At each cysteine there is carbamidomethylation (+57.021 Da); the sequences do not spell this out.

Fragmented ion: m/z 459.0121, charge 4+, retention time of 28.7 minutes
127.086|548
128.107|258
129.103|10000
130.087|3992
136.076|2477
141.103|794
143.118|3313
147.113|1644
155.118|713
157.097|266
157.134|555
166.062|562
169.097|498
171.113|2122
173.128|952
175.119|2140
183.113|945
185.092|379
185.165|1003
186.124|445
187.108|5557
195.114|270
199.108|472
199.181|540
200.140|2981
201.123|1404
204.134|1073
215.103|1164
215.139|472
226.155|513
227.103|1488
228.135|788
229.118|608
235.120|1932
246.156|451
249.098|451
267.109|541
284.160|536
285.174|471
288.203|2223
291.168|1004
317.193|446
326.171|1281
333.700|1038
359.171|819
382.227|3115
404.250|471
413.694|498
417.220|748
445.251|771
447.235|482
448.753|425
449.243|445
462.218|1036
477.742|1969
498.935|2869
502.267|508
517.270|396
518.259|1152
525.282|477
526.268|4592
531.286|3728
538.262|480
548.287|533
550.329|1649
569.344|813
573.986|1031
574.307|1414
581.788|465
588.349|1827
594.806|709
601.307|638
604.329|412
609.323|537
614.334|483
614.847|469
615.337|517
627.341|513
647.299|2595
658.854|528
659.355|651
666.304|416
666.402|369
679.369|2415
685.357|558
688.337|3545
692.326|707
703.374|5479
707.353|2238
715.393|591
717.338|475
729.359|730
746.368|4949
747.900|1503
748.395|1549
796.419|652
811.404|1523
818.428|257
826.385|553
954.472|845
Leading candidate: LKPHEEPLRSEILSGK, high
Elemental formula: C81H137N23O25
Calculated mass: 1832.0156 Da
Explained intensity: 32%
Backbone bonds with an ion: 11 of 15
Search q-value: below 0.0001
Fragment annotation: 129.103: y1-H2O | 130.087: y1-NH3 | 147.113: y1 | 186.124: y2-H2O | 187.108: y2-NH3 | 204.134: y2 | 291.168: y3 | 404.250: y4 | 498.935: y13^3 | 531.286: y14^3 | 550.329: y10^2 | 573.986: y15^3 | 614.847: y11^2 | 658.854: b11^2 | 659.355: b11^2 13C | 679.369: y12^2 | 715.393: b12^2 | 747.900: y13^2 | 748.395: y13^2 13C | 796.419: y14^2

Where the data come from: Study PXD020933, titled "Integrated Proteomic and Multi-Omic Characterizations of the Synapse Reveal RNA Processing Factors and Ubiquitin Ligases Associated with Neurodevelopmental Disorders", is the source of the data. The study's record names Homo sapiens and Mus musculus. Recorded for this sample: strain: hiPSC-derived induced neurons; material: induced neurons; time: 3 weeks; extract: postsynaptic density fraction. Digestion protease: trypsin. How were the spectra acquired? On Q Exactive, using HCD.